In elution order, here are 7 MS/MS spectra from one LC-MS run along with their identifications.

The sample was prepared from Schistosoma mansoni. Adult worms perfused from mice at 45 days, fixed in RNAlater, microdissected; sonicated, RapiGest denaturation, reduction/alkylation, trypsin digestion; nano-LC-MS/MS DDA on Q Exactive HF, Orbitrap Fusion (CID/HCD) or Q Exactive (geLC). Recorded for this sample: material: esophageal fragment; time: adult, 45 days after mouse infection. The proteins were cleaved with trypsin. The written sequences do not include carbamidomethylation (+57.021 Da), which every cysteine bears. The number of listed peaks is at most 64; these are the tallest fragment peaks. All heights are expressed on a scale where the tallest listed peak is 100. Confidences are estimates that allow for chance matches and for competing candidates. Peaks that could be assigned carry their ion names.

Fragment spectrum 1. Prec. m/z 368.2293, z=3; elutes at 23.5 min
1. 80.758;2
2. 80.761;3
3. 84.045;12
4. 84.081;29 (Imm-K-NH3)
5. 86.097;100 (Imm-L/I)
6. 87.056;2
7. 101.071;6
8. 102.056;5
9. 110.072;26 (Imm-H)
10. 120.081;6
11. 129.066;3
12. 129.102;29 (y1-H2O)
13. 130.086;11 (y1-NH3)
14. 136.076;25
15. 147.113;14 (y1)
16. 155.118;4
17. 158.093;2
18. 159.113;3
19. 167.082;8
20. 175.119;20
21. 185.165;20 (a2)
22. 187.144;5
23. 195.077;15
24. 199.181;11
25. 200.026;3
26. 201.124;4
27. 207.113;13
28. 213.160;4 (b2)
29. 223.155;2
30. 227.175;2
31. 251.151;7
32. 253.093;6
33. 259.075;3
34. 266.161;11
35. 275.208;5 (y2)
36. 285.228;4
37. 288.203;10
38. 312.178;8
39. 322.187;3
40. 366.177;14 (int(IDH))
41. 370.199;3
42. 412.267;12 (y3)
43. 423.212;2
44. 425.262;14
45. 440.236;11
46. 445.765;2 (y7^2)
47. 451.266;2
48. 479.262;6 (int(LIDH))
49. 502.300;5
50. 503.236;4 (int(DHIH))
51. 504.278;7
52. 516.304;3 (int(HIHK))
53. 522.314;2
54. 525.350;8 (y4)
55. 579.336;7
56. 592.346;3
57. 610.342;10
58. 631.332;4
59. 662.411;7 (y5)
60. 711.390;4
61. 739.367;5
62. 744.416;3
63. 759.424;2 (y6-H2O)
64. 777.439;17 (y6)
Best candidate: VLIDHIHKK
Certainty: confident
Could also be: none
Mods: none; Explained intensity: 52%; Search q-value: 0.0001; Observed mass: 1101.666 Da; Order not shown by the fragments: V1-L2

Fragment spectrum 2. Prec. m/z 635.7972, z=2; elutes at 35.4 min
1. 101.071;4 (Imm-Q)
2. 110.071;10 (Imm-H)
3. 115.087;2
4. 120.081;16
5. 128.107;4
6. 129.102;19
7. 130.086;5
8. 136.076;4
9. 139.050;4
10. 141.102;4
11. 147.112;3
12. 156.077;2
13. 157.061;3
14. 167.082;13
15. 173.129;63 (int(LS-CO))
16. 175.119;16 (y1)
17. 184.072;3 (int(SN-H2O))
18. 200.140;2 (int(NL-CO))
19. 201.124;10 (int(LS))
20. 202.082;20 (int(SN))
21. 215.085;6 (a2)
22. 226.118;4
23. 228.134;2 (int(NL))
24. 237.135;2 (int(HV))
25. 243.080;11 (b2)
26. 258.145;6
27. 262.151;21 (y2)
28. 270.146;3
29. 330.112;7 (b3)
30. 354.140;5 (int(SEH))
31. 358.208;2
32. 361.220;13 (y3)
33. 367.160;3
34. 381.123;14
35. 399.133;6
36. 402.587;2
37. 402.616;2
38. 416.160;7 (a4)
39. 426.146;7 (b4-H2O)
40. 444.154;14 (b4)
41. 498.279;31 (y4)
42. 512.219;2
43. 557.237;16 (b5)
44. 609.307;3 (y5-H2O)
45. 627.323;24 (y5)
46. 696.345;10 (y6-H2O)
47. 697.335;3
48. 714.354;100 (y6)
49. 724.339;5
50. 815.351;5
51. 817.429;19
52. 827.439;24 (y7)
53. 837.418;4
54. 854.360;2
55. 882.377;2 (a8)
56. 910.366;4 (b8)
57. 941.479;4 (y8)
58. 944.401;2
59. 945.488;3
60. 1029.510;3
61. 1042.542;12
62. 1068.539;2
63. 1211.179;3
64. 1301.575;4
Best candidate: [Gln->pyro-Glu]-QMSNLSEHVSR
Certainty: confident
Could also be: none
Mods: cyclisation to pyroglutamate on the N-terminus; Explained intensity: 70%; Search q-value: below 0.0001; Source protein: Alanine--tRNA ligase (G4VNT2); Observed mass: 1269.580 Da; Order not shown by the fragments: Q1-M2

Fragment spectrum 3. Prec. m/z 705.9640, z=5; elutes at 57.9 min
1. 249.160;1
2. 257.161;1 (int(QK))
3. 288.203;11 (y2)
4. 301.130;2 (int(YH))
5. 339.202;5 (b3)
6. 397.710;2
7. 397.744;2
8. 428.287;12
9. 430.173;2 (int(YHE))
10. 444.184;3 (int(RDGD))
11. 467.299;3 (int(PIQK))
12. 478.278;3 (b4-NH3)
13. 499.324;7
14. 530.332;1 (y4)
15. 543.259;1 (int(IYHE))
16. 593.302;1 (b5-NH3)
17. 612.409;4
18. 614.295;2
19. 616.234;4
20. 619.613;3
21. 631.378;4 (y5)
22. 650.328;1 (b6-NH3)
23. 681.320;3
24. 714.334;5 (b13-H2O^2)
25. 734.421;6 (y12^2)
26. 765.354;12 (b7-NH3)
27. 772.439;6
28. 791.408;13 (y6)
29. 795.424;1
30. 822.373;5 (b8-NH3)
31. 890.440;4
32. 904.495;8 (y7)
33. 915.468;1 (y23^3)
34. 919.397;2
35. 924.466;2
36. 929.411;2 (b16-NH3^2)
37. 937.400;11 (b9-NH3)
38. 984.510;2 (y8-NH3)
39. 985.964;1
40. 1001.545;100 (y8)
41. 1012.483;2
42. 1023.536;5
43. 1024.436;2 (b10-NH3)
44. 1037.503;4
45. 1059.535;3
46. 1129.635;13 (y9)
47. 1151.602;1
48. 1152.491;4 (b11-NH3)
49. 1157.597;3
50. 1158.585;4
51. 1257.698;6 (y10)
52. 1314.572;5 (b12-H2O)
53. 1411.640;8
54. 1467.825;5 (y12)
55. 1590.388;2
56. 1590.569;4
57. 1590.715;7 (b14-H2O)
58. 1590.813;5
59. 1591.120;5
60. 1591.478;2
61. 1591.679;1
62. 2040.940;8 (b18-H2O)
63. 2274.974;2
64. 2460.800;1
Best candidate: QPIRDGDGDSQYIYHEIAPIQKPLCTLEIR
Certainty: probable
Could also be: none
Mods: only the fixed ones; Explained intensity: 71%; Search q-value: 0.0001; Observed mass: 3524.784 Da; Order not shown by the fragments: Q1-I3, R4-D7, G8-A18, P19-I20, L27-E28, I29-R30

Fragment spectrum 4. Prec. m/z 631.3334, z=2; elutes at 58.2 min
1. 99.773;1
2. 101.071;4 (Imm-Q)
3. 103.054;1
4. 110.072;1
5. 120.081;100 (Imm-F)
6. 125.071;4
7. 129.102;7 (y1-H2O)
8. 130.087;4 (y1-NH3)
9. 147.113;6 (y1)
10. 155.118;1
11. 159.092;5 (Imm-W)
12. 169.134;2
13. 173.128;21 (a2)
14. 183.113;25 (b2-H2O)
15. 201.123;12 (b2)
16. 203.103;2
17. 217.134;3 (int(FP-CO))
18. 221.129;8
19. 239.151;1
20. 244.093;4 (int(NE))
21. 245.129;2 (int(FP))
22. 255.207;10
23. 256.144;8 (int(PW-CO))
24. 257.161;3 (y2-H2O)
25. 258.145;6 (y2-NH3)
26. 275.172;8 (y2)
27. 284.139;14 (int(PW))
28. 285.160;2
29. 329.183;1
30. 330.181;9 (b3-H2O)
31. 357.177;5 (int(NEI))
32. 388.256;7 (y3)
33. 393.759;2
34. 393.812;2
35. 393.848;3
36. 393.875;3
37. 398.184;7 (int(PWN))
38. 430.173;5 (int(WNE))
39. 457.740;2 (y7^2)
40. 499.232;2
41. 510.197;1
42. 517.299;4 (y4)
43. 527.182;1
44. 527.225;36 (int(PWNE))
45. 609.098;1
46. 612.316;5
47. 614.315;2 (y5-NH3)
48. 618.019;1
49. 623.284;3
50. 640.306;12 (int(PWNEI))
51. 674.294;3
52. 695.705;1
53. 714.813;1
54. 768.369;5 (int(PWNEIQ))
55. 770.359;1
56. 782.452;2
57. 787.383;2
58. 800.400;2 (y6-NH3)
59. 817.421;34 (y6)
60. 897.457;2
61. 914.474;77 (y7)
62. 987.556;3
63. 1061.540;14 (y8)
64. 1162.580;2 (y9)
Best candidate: VTFPWNEIQK
Certainty: confident
Could also be: none
Mods: none; Explained intensity: 86%; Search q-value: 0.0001; Source protein: Putative merlin/moesin/ezrin/radixin (G4VND1); Observed mass: 1260.652 Da; Order not shown by the fragments: W5-N6

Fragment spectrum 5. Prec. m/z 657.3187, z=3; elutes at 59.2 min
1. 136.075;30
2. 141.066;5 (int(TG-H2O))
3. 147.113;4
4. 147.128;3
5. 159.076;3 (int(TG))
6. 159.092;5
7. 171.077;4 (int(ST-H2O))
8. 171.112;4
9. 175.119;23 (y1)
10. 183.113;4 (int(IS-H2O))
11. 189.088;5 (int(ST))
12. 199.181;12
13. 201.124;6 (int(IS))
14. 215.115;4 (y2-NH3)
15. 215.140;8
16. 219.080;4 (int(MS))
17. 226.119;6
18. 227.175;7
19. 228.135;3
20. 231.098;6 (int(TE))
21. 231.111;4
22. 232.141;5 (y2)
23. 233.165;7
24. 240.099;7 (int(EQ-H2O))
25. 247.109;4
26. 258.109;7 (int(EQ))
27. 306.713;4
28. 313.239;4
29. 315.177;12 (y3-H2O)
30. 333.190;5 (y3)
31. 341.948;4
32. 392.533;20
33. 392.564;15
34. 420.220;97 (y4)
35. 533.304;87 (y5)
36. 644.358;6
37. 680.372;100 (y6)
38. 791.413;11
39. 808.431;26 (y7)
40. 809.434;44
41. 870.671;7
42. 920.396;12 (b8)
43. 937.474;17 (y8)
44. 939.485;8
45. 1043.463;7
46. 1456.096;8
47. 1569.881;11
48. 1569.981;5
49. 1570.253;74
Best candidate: VKDMSTEELEQFISTGR
Certainty: probable
Could also be: none
Mods: none; Explained intensity: 58%; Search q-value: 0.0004; Source protein: Isoleucine--tRNA ligase, cytoplasmic (A0A3Q0KEX5); Observed mass: 1968.934 Da; Order not shown by the fragments: V1-E8

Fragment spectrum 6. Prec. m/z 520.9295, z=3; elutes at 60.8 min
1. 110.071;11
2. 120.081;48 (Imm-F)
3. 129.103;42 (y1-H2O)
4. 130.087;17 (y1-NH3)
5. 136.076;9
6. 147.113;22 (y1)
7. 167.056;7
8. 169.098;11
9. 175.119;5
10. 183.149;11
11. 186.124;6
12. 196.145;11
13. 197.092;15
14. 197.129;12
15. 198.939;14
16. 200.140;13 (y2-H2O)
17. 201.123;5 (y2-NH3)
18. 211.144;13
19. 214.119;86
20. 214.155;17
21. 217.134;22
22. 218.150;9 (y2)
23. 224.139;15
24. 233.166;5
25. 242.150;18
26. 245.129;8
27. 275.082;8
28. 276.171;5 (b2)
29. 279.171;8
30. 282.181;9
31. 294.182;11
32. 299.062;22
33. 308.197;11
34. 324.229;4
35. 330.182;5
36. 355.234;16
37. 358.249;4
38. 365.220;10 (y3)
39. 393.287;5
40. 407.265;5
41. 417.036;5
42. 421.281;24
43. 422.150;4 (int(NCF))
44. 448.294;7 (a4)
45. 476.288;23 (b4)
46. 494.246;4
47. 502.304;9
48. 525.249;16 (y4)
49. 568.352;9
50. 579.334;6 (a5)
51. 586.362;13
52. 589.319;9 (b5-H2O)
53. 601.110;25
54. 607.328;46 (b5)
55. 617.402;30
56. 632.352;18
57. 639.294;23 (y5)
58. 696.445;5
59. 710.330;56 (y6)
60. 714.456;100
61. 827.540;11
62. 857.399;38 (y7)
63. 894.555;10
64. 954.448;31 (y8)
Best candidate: KFSIMPFANCFAK
Certainty: confident
Could also be: none
Mods: only the fixed ones; Explained intensity: 39%; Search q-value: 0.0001; Observed mass: 1559.767 Da; Order not shown by the fragments: K1-F2, S3-I4

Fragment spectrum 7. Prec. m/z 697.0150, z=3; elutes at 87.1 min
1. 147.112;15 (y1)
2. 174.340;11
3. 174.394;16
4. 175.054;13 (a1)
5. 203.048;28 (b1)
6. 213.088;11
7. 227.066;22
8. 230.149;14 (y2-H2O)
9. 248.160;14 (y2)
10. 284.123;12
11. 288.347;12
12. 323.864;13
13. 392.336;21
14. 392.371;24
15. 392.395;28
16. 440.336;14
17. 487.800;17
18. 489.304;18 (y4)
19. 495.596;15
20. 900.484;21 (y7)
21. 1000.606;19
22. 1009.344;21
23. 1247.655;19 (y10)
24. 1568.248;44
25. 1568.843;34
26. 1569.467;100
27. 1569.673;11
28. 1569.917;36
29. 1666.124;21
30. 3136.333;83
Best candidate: [Acetyl]-CDPEGIKSFLYTFLQTK
Certainty: probable
Could also be: none
Mods: acetylation on the N-terminus; Explained intensity: 20%; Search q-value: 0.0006; Source protein: RNA helicase (G4V825); Observed mass: 2088.023 Da; Order not shown by the fragments: D2-K7, S8-L10, Y11-F13, L14-Q15